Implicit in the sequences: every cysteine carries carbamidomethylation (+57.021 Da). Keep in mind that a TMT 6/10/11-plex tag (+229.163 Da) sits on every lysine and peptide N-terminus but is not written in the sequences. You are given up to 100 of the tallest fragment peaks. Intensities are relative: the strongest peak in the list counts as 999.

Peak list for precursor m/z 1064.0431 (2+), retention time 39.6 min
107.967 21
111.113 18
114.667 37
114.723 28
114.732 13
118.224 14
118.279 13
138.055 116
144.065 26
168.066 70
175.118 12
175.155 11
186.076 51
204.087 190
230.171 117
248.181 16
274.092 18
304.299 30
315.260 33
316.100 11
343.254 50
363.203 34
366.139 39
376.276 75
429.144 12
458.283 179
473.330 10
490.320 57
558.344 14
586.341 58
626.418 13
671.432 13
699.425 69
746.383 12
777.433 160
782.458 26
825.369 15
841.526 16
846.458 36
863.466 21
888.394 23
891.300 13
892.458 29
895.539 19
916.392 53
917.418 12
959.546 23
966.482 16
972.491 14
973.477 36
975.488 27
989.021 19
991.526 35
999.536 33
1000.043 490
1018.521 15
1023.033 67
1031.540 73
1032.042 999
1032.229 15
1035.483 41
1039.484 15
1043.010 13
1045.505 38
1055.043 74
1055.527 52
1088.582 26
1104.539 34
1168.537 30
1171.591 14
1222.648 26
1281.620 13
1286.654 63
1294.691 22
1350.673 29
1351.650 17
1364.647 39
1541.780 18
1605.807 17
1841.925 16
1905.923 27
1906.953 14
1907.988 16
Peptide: IDQLM(+15.99)IEM(+15.99)DGTENK
Certainty: 0.99
Elemental formula: C83[13C]8H153N19[15N]2O32S2
Monoisotopic mass: 2126.0641 Da
Precursor error: +3.5 ppm
Intensity explained: 51%
Bonds covered: 11 of 13
Precursor neutral mass: 2126.072 Da
Fragment ions:
230.171 → cleaved tag
315.260 → a1
343.254 → b1
376.276 → y1
458.283 → b2
490.320 → y2
558.344 → a3
586.341 → b3
671.432 → a4
699.425 → b4
777.433 → y5
782.458 → b5-64
846.458 → b5
892.458 → y6
959.546 → b6
1032.042 → prec-64^2
1039.484 → y7
1055.043 → prec-18^2
1055.527 → prec-17^2
1088.582 → b7
1104.539 → y8-64
1168.537 → y8
1281.620 → y9
1286.654 → b9-64
1605.807 → y12-64

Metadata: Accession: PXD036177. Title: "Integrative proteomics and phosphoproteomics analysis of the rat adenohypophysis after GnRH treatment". The sample analysed here came from Rattus norvegicus. Sample details: material: adenohypophysis; multiplexed conditions: negative control and GnRH (gonadorelin) treated. Digestion was done with trypsin. Recorded with HCD fragmentation (instrument: Q Exactive HF).